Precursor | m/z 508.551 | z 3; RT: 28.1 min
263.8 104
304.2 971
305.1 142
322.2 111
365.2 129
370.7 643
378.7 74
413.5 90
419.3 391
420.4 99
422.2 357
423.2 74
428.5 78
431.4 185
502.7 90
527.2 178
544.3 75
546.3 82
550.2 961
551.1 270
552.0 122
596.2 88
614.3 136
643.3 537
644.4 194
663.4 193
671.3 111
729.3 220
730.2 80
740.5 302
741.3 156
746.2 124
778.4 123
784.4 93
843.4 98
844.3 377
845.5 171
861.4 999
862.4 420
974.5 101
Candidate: QSRGDSDDIMDER [0.99]
Monoisotopic mass: 1522.6318 Da
Explained intensity: 63%
Stretches of unproven order: Q1-D5, S6-D7, E12-R13
Ion assignments:
y2: 304.2
b7-NH3++ or b7-H2O++: 365.2
y3: 419.3
y3 isotope: 420.4
b8-H2O++: 422.2
b8++: 431.4
precursor-H2O+++: 502.7
b5-NH3: 527.2
b5: 544.3
y4: 550.2
y4 isotope: 551.1
b6-NH3: 614.3
y5: 663.4
b7-NH3: 729.3
b7-NH3 isotope: 730.2
b7: 746.2
y6: 778.4
b8: 861.4
b8 isotope: 862.4
b9: 974.5

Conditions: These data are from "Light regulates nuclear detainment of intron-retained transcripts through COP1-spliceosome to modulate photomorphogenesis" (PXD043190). Taxonomy: Arabidopsis thaliana. Sample conditions: genotype: DCS6 overexpression (YFP tag); treatment: immunoprecipitation bait DCS6 (YFP tag). enzyme=trypsin. Spectra were acquired by HCD fragmentation; the instrument was Orbitrap Fusion. Low-resolution MS/MS; allow 0.5 m/z on fragment masses.